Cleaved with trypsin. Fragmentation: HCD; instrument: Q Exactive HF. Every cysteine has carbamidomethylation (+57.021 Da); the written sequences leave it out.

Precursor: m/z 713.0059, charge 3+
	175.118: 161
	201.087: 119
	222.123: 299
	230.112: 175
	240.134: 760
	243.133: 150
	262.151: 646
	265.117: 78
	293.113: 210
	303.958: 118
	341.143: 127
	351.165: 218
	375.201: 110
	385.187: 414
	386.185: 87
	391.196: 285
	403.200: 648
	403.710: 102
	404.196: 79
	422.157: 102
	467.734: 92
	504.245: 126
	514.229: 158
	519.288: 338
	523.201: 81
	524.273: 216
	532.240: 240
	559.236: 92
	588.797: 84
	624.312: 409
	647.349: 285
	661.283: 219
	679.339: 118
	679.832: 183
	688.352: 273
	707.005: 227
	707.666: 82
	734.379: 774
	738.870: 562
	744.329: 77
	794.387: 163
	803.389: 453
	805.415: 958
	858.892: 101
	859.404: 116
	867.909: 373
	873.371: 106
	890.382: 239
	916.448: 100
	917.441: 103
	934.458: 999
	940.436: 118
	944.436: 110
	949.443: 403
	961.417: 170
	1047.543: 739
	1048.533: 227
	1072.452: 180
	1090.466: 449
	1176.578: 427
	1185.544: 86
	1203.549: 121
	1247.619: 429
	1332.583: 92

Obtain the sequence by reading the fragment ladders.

For the precursor at m/z 713.0059 in charge state 3+, the neutral mass is 2135.996 Da.

From a start of water plus a proton (19.018), the y ions read from the C-terminal end:
y1 175.118: +156.100 = R
y2 262.151: +87.033 = S
y3 391.196: +129.045 = E
y4 519.288: +128.092 = K
y5 647.349: +128.061 = Q
y6 734.379: +87.030 = S
y7 805.415: +71.036 = A
y8 934.458: +129.043 = E
y9 1047.543: +113.085 = L/I
y10 1176.578: +129.035 = E
y11 1247.619: +71.041 = A
From the final y ion to the full peptide (MH+): 889.38 = a gap, left open

b fragments, read from the N-terminus, starting with one proton (1.007):
b(n) 240.134: +239.127 = a gap, left open
b(n) 403.200: +163.066 = Y
b(n) 532.240: +129.040 = E
b(n) 661.283: +129.043 = E
b(n) 890.382: +229.099 = perhaps Q + T (order unknown)
b(n) 961.417: +71.035 = A
b(n) 1090.466: +129.049 = E
b(n) 1203.549: +113.083 = L/I
b(n) 1332.583: +129.034 = E

These singly charged ions give only part of the sequence: [239.127]YEE[229.099]AELEASQKESR. I and L are not distinguished.

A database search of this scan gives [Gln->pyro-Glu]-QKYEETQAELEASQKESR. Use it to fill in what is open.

- [Gln->pyro-Glu]-QK: calculated 239.127, observed 239.127
- TQ: calculated 229.106, observed 229.099
Its calculated mass is 2135.997 Da, and the precursor gives 2135.996.

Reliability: 0.99
Peak assignments: 175.118 is y(1) | 262.151 is y(2) | 391.196 is y(3) | 519.288 is y(4) | 647.349 is y(5) | 734.379 is y(6) | 805.415 is y(7) | 934.458 is y(8) | 467.734 is y(8)++ | 1047.543 is y(9) | 524.273 is y(9)++ | 1176.578 is y(10) | 588.797 is y(10)++ | 1247.619 is y(11) | 624.312 is y(11)++ | 688.352 is y(12)++ | 738.870 is y(13)++ | 803.389 is y(14)++ | 867.909 is y(15)++ | 949.443 is y(16)++ | 240.134 is b(2) | 403.200 is b(3) | 532.240 is b(4) | 661.283 is b(5) | 890.382 is b(7) | 961.417 is b(8) | 1090.466 is b(9) | 1203.549 is b(10) | 1332.583 is b(11) | 916.448 is y(8)-H2O | 917.441 is y(8)-NH3 | 679.339 is y(12)-H2O++ | 679.832 is y(12)-NH3++ | 794.387 is y(14)-H2O++ | 858.892 is y(15)-H2O++ | 859.404 is y(15)-NH3++ | 940.436 is y(16)-H2O++ | 222.123 is b(2)-H2O | 385.187 is b(3)-H2O | 514.229 is b(4)-H2O | 744.329 is b(6)-H2O | 873.371 is b(7)-NH3 | 1072.452 is b(9)-H2O | 1185.544 is b(10)-H2O | 375.201 is a(3) | 504.245 is a(4) | 707.005 is prec-H2O+++ | 201.087 is internal AE | 230.112 is internal TQ | 243.133 is internal EL | 265.117 is internal YE-CO | 293.113 is internal YE | 422.157 is internal YEE | 523.201 is internal YEET